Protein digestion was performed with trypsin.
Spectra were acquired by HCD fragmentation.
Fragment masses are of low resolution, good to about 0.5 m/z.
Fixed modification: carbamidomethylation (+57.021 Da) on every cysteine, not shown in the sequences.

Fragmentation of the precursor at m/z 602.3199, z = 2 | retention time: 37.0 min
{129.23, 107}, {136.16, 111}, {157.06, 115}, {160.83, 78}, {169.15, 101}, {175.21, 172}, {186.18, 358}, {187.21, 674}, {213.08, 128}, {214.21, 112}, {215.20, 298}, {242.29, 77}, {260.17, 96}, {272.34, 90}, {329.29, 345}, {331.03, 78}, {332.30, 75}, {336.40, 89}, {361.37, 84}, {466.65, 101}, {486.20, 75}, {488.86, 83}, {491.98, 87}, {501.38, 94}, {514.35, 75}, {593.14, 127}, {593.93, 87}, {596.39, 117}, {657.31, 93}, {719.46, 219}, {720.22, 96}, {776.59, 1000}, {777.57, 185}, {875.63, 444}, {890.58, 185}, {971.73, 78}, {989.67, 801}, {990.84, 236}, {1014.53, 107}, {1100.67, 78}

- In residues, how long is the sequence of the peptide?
  Residues: 11.

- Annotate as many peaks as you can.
  y7+ (776.59); y9+ (989.67); a2+ (187.21); y8+ (875.63); b3+ (329.29); b2+ (215.20); y9+ M+1 (990.84); y6+ (719.46); y7+ M+1 (777.57); y1+ (175.21); y9-H2O+ (971.73); y9-H2O++ (486.20); y4-NH3+ (514.35)

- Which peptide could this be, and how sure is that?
  TLNVGSTEQVR 99%

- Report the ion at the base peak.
  m/z 776.59 is y7+: the last 7 residues (GSTEQVR), charge 1+.

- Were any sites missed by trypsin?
  No.

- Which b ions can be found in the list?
  b2 and b3.

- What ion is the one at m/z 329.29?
  Identity of m/z 329.29: b3+ - the first 3 residues (TLN), charge 1+.